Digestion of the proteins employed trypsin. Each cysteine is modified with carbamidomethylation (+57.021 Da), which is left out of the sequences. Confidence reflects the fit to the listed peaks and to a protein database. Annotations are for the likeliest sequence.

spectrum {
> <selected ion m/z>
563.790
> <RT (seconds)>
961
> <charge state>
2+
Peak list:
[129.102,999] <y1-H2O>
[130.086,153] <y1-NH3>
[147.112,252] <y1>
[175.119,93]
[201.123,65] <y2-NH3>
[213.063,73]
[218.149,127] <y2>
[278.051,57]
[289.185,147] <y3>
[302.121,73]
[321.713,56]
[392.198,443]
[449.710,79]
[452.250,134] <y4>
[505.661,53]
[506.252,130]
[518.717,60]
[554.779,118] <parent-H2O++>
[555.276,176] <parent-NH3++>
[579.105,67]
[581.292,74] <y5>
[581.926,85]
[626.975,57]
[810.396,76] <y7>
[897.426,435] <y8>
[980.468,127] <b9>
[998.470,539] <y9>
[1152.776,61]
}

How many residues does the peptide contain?
It has 10 residues.

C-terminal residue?
Lysine [K].

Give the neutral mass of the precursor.
By the relation M = (m/z − 1.00728) × 2, M is 1125.565 Da.

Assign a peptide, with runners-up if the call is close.
* KTSTQEYAAK: 99%

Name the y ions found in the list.
y1, y2, y3, y4, y5, y7, y8 and y9.

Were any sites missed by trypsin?
1: after K1.

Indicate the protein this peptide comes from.
Calcium/calmodulin-dependent protein kinase type II subunit gamma (Camk2g, Q923T9), residues 34 to 43.